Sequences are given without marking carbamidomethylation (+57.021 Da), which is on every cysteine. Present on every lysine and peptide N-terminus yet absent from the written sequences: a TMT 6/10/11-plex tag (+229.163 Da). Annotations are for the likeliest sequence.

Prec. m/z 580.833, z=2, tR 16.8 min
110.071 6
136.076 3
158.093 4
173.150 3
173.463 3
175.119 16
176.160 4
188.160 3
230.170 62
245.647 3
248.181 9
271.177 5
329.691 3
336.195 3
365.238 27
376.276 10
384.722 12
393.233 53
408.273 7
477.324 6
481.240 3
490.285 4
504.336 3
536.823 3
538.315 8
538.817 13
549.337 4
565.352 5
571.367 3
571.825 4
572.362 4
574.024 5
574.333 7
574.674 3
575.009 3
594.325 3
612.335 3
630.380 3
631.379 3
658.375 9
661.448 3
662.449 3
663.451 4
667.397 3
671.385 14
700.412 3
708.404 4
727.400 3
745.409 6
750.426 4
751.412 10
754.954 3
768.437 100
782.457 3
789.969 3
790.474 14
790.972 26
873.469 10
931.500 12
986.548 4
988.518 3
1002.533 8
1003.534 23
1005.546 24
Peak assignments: 136.076 Imm-Y; 158.093 y1-NH3+; 175.119 y1+; 230.170 intact tag; 271.177 y2-NH3+; 336.195 y6++; 365.238 a1+; 384.722 y7++; 393.233 b1+; 481.240 PPASQ internal; 490.285 b2+; 571.825 parent-H2O++; 574.333 y5+; 594.325 PPASQL internal; 630.380 a4+; 658.375 b4+; 671.385 y6+; 727.400 b5-H2O+; 745.409 b5+; 750.426 y7-H2O+; 751.412 y7-NH3+; 768.437 y7+; 873.469 b6+; 986.548 b7+
Possible peptides:
- YPPASQLR, 99%
Mods: only the fixed ones | Formula: C50[13C]4H86N13[15N]O14 | Monoisotopic mass: 1159.6552 Da | Matched intensity: 59% | Protein: Carboxypeptidase D (CPD, O75976) | Residues: 356-363 | Species: Homo sapiens

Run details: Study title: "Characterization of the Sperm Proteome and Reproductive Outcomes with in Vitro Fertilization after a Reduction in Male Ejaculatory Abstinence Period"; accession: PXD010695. In terms of species, the sample is from Homo sapiens. Sperm proteins digested with trypsin; label-free LC-MS/MS proteomics and analysis of lysine modifications (trimethyl, butyryl, propionyl, malonyl). Enzyme: trypsin. Precursors were fragmented using HCD; instrument: Orbitrap Fusion.